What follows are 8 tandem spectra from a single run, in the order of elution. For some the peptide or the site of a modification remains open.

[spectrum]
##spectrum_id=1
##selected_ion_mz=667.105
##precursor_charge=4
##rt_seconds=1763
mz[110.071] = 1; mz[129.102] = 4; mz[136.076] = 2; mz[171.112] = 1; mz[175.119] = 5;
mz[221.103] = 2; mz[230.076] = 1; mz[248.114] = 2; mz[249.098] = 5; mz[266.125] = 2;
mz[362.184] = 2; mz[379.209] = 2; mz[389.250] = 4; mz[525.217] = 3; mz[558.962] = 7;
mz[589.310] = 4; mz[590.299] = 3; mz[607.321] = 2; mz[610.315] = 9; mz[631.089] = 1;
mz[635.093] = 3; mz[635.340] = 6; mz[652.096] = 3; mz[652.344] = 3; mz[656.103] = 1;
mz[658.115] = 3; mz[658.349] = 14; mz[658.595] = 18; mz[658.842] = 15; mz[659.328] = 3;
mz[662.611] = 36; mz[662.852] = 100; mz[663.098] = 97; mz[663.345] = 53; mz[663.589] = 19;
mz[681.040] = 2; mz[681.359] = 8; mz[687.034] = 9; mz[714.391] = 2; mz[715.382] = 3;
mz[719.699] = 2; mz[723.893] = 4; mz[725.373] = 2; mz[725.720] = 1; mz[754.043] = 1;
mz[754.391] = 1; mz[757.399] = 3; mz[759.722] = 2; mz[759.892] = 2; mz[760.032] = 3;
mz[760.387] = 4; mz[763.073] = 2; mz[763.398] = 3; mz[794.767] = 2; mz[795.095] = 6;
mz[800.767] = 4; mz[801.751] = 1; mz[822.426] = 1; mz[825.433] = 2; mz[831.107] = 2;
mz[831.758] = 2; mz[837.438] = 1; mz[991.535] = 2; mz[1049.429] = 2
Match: QHLLDLRDRALDNMSGVARDTLR, 0.90
Labelled peaks: y1+ (175.119); y3+ (389.250); y11++ (610.315); y14++ (759.892); y15+++ (558.962); y18+++ (687.034); y19+++ (725.373); y20+++ (763.073); y21+++ (800.767); y22++++ (635.093); b2+ (266.125); b3+ (379.209); b5+ (607.321); b8+ (991.535); b12++ (723.893); b20+++ (759.722); b22+++ (831.107); y6-NH3+ (714.391); b2-H2O+ (248.114); b2-NH3+ (249.098); b3-NH3+ (362.184); b5-H2O+ (589.310); b5-NH3+ (590.299); b12-NH3++ (715.382); b14-H2O++ (837.438); precursor-H2O++++ (662.611); precursor-NH3++++ (662.852); internal VA (171.112); internal DN (230.076); immonium H (110.071); y22++++ M+1 (635.340); precursor-NH3++++ M+1 (663.098); precursor-NH3++++ M+2 (663.345); y14++ M+1 (760.387)

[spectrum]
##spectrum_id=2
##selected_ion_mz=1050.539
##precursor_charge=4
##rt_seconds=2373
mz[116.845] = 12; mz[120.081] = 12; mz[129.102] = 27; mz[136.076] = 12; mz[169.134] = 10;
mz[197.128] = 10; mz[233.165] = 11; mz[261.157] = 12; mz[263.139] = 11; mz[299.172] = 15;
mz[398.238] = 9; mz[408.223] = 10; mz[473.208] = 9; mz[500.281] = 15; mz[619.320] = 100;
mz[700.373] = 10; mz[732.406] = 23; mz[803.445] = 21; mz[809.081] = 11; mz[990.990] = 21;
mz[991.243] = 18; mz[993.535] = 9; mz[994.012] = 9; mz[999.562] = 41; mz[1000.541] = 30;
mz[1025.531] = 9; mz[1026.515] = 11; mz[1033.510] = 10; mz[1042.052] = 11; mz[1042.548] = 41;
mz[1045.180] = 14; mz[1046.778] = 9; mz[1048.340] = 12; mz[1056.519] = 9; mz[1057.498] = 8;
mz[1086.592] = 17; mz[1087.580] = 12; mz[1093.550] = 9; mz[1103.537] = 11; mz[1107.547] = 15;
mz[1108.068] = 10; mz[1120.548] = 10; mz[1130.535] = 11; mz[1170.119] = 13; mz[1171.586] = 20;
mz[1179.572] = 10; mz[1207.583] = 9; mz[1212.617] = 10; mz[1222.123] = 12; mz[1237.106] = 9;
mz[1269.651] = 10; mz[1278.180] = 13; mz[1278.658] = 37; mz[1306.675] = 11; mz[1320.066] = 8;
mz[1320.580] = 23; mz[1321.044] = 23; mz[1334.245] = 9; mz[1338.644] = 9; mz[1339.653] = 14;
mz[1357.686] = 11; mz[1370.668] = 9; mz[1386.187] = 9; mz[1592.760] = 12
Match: AEENKKPNILFIITDDHAYQTLGTGNNDSPVALPNFNK, 0.90
Labelled peaks: y2+ (261.157); y3+ (408.223); y5+ (619.320); y6+ (732.406); y7+ (803.445); y9+ (999.562); y9++ (500.281); y10+ (1086.592); y19++ (994.012); y22++ (1179.572); y23++ (1237.106); b6+ (700.373); b18++ (1025.531); b22++ (1278.180); b23++ (1306.675); y1-H2O+ (129.102); b21-H2O++ (1212.617); b22-NH3++ (1269.651); immonium F (120.081); immonium Y (136.076)

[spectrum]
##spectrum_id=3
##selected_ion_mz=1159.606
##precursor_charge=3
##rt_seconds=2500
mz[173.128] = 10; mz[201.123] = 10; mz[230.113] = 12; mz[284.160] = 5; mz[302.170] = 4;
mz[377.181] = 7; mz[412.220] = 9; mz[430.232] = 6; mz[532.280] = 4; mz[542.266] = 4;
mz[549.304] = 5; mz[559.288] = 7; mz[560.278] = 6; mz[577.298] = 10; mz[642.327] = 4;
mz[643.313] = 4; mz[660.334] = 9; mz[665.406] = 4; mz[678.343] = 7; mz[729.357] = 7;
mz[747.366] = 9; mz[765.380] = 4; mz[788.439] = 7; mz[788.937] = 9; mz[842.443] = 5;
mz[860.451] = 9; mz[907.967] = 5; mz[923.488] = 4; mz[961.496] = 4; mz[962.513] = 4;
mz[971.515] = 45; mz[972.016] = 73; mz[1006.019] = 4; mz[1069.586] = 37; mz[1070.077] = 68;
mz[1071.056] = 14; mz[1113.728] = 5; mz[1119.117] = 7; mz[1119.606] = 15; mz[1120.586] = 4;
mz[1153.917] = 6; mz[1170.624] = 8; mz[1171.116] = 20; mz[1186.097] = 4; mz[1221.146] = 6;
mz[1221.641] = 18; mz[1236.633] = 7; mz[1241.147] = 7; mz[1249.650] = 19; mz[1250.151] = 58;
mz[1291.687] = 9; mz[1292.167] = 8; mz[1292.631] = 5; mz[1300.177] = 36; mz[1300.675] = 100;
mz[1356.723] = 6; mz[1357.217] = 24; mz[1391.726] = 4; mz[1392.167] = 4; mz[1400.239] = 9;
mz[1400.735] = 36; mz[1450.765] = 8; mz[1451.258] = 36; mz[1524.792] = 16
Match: SLTQFTSITGTCVPVPGPDMDTDRIIPARFLK, 0.99
Labelled peaks: y9+ (1113.728); y11++ (665.406); y13++ (788.439); y17++ (971.515); y19++ (1069.586); y20++ (1119.117); y21++ (1170.624); y22++ (1221.146); y23++ (1249.650); y24++ (1300.177); y25++ (1356.723); y26++ (1400.239); y27++ (1450.765); b2+ (201.123); b3+ (302.170); b4+ (430.232); b5+ (577.298); b6+ (678.343); b7+ (765.380); y17-H2O++ (962.513); y23-NH3++ (1241.147); y26-NH3++ (1391.726); b3-H2O+ (284.160); b4-H2O+ (412.220); b5-H2O+ (559.288); b5-NH3+ (560.278); b6-H2O+ (660.334); b7-H2O+ (747.366); b8-H2O+ (860.451); b9-H2O+ (961.496); a2+ (173.128); a5+ (549.304); precursor-NH3+++ (1153.917); internal TQF (377.181); y13++ M+1 (788.937); y17++ M+1 (972.016); y21++ M+1 (1171.116); y24++ M+1 (1300.675)

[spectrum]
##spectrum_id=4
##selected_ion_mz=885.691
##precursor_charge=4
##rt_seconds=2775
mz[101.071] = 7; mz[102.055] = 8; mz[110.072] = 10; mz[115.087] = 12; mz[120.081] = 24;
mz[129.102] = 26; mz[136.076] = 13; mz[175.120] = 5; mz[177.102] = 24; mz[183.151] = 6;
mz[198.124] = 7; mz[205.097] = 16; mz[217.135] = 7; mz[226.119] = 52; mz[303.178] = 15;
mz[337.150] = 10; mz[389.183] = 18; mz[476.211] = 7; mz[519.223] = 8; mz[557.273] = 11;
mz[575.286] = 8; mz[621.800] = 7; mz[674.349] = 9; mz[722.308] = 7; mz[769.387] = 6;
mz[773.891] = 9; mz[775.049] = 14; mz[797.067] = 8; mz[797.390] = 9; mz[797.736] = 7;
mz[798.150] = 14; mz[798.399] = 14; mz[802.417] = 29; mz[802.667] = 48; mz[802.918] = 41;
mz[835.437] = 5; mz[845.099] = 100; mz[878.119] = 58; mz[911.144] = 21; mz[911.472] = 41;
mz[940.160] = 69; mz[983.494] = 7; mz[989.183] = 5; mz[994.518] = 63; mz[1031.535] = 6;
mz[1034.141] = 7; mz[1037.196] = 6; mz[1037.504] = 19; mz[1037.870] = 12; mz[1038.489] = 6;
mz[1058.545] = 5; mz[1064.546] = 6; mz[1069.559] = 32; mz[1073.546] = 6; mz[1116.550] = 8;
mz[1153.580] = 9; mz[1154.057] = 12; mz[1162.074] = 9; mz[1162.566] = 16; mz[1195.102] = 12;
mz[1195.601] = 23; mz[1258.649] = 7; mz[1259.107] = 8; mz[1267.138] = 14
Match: GFEPQYSVVPIPGTSPARWVEEFYRQSEQR, 0.90
Labelled peaks: y1+ (175.120); y2+ (303.178); y8++ (557.273); y9++ (621.800); y19++ (1162.074); y19+++ (775.049); y21++ (1267.138); y21+++ (845.099); y22+++ (878.119); y23+++ (911.144); y24+++ (940.160); y25+++ (994.518); y26+++ (1037.196); y27+++ (1069.559); y27++++ (802.417); b2+ (205.097); b6+ (722.308); a2+ (177.102); internal PQ-CO (198.124); internal PQ (226.119); internal PQY (389.183); internal PQYSV (575.286); immonium Q (101.071); immonium E (102.055); immonium F (120.081); immonium Y (136.076); y27++++ M+1 (802.667); y27++++ M+2 (802.918); y23+++ M+1 (911.472); y19++ M+1 (1162.566)

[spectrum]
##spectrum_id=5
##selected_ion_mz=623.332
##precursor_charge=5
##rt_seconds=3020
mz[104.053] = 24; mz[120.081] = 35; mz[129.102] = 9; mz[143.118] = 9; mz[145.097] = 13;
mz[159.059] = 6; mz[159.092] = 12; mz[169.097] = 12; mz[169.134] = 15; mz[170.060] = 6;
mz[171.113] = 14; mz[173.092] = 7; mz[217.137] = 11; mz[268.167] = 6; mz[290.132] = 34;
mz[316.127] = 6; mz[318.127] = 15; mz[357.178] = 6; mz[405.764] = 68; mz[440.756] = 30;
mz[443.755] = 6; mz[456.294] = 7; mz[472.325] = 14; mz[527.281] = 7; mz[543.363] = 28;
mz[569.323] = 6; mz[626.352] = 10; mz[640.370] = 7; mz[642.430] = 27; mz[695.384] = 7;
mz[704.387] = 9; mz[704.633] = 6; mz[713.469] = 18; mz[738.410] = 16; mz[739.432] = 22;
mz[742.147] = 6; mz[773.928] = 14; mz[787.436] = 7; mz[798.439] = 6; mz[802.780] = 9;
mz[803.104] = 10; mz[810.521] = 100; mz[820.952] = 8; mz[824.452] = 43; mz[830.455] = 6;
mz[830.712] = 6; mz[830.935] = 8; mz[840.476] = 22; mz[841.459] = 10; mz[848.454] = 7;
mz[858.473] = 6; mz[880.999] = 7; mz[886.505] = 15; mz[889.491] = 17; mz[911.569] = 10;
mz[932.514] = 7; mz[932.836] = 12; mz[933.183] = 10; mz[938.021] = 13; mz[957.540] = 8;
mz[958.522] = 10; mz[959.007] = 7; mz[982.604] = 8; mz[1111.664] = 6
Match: MWEFLDRFINITAPNIRDFRGLPYK, 0.90
Labelled peaks: y7++ (440.756); y12++ (738.410); y13++ (773.928); y14++ (824.452); y15++ (880.999); y16++ (938.021); y20+++ (802.780); y21+++ (840.476); y22+++ (889.491); y23+++ (932.514); b2+ (318.127); y1-H2O+ (129.102); a2+ (290.132); internal GLP (268.167); immonium M (104.053); immonium F (120.081); immonium W (159.092)
Likely co-fragmented peptide: VAVNEILFATPAVAAIIR (3+, m/z 623.37): b2+ (171.113); y4+ (472.325); y5+ (543.363); b6+ (626.352); y6+ (642.430); y7+ (713.469); b7+ (739.432); y8+ (810.521); b8+ (886.505); y9+ (911.569); b9+ (957.540); y10+ (982.604)

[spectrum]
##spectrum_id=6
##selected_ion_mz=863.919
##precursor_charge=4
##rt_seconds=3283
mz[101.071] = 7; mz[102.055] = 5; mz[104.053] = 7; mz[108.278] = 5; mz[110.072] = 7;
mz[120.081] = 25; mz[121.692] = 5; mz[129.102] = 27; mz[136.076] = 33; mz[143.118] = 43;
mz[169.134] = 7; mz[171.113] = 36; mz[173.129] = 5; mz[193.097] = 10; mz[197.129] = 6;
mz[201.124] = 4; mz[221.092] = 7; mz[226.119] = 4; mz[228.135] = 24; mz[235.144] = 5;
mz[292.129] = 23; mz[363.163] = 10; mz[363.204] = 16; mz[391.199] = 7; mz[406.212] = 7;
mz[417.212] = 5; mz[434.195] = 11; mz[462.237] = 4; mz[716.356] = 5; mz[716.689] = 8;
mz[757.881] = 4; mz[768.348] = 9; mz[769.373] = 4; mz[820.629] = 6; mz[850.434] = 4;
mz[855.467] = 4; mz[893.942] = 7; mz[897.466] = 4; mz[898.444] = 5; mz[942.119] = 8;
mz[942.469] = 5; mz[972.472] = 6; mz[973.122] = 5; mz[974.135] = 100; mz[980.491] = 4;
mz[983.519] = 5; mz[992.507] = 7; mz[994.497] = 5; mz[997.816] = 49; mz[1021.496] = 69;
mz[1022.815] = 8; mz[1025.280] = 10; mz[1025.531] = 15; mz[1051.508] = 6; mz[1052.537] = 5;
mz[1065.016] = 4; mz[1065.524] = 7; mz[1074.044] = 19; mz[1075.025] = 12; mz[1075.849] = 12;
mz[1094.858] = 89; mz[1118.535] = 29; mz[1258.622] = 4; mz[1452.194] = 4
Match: VAGYAAPMTSLEDGVRRYVQEYLDREDSYV, 0.90
Labelled peaks: y6+ (768.348); y17++ (1074.044); y17+++ (716.356); y24+++ (974.135); y25+++ (997.816); y26+++ (1021.496); y27+++ (1075.849); y28+++ (1094.858); y29+++ (1118.535); b2+ (171.113); b3+ (228.135); b4+ (391.199); b5+ (462.237); y17-H2O++ (1065.016); y17-NH3++ (1065.524); y24-NH3++ (1452.194); a2+ (143.118); a4+ (363.204); internal SL-CO (173.129); internal GY-CO (193.097); internal SL (201.124); internal GY (221.092); internal AGY (292.129); immonium Q (101.071); immonium E (102.055); immonium M (104.053); immonium Y (136.076); y17+++ M+1 (716.689)

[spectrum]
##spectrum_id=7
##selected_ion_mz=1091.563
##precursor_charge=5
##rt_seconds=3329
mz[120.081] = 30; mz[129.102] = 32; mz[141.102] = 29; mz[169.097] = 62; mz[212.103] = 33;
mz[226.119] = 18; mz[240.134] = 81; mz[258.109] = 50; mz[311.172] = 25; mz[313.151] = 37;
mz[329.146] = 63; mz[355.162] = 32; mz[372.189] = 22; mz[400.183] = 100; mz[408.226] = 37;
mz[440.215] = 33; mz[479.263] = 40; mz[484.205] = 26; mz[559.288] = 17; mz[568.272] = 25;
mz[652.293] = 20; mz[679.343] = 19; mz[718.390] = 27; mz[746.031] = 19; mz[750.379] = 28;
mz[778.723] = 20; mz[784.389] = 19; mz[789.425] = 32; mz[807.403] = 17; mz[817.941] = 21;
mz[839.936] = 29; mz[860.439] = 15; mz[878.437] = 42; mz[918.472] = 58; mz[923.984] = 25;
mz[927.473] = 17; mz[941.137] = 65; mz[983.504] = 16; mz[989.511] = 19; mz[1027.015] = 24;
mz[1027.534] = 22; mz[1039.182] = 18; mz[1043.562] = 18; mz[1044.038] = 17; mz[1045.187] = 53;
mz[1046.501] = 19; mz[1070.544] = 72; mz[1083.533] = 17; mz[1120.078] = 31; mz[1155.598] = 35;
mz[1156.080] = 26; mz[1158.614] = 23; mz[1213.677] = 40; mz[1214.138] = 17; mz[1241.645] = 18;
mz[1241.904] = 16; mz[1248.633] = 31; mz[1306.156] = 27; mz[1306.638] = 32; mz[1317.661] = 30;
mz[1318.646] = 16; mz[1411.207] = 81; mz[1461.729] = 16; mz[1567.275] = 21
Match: none found

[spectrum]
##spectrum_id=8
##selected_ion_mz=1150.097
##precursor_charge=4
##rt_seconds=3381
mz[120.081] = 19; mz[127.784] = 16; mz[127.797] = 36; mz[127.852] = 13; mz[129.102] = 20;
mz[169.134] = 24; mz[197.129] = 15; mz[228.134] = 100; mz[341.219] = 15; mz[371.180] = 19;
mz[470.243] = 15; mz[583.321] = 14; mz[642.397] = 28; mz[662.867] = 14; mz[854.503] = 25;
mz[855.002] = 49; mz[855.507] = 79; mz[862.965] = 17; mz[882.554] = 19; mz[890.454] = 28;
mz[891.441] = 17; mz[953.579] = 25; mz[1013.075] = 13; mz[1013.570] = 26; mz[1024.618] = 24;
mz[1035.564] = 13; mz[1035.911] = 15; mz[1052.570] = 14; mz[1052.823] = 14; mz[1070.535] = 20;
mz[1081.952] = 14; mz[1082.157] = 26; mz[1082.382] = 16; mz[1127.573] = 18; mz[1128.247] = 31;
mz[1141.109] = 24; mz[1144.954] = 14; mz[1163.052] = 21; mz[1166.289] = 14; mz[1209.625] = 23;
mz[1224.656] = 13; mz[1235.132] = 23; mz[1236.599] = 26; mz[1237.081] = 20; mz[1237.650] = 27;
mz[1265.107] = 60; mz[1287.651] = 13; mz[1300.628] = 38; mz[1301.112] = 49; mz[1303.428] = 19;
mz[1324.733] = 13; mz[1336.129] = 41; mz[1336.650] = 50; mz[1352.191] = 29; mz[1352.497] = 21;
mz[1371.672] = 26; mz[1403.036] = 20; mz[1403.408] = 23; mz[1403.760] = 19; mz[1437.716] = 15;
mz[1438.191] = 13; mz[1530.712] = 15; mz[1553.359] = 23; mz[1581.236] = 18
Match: not identified

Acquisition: Species: Akkermansia muciniphila ATCC BAA-835. The study examines how the gut bacterium Akkermansia muciniphila MucT adapts at the proteome level to dietary proanthocyanidins, with attention to iron acquisition and xenosiderophore uptake. Cultures were grown in basal medium with cranberry PACs, grape skin PACs, urolithin A or a vehicle control, in triplicate, and harvested after 12 and 21 hours. Experimental condition: strain: MucT (ATCC BAA-835); material: cells; medium: basal medium; treatment: vehicle control; time: 21 h. The digest was prepared with trypsin. Instrument: Orbitrap Exploris 480 (fragmentation by HCD).